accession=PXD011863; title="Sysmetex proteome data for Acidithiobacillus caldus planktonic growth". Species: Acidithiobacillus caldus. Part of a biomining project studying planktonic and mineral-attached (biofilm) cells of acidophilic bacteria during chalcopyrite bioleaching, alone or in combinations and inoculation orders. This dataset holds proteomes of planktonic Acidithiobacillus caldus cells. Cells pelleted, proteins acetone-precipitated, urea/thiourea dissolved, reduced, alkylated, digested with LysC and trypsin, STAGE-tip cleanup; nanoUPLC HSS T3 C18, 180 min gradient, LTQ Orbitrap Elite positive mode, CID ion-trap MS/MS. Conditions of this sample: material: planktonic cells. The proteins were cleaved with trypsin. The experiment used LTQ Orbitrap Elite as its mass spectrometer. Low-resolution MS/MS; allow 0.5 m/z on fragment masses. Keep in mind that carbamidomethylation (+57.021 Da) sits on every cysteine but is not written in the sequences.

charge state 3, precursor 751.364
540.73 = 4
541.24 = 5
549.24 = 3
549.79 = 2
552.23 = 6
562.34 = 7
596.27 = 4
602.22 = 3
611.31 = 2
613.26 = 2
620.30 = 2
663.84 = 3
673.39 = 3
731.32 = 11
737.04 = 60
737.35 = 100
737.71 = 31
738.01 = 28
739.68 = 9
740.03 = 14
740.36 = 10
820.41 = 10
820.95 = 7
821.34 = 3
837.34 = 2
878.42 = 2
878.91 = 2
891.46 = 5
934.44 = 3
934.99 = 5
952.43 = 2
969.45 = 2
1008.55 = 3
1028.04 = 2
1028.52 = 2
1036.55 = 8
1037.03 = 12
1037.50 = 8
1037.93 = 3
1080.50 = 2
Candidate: (carb)-HGFIDRAEQYTNSQGTTRK (confidence 0.85)
PTMs: carbamylation on the N-terminus
Molecular formula: C94H146N32O33
Calculated monoisotopic mass: 2251.0730 Da
Backbone bonds with an ion: 7 of 18
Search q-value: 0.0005
Marked peaks:
m/z 820.41: y14²⁺
m/z 1036.55: y18²⁺
m/z 562.34: y5
m/z 891.46: y8
m/z 549.24: b9²⁺
m/z 934.44: y16²⁺
m/z 613.26: b5
m/z 952.43: b8-NH3
m/z 969.45: b8